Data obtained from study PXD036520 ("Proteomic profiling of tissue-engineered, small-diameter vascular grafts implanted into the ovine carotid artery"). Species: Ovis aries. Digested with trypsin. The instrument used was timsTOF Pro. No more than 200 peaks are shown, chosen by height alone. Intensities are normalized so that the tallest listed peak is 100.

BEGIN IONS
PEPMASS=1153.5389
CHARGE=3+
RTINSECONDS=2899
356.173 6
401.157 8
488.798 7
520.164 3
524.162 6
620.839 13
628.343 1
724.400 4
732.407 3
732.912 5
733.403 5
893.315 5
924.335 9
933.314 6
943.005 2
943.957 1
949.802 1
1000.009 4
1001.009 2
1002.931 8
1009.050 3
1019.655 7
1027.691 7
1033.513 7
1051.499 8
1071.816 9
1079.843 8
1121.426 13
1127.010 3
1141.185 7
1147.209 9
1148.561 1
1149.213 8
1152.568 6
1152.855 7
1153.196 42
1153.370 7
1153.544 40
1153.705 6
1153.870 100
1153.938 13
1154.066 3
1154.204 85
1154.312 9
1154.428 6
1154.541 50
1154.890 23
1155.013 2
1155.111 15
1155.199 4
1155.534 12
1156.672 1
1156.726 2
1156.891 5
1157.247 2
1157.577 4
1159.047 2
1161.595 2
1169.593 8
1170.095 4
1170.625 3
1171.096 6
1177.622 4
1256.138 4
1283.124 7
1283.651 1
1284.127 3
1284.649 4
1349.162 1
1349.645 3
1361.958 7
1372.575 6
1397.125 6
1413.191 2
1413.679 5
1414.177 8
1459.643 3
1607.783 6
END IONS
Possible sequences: {"NMNC[Carbamidomethyl]IEMGGNPLEN[Deamidated]SGFEPGAFDGLKLNYLR": "moderate", "NMNC[Carbamidomethyl]IEMGGNPLENSGFEPGAFDGLKLN[Deamidated]YLR": "very low"}
Assignments, taking the likeliest candidate: 488.798 y8++ | 732.407 y13++ | 1000.009 y18++ | 1169.593 y21++ | 1283.651 y24++ | 1349.162 y25++ | 1413.679 y26++ | 520.164 b4 | 893.315 b7 | 1121.426 b10 | 933.314 b8-NH3 | 1153.544 parent+++ | 732.912 y13++ M+1 | 1153.870 parent+++ M+1 | 1154.204 parent+++ M+2 | 1154.541 parent+++ M+3 | 1170.095 y21++ M+1 | 1414.177 y26++ M+1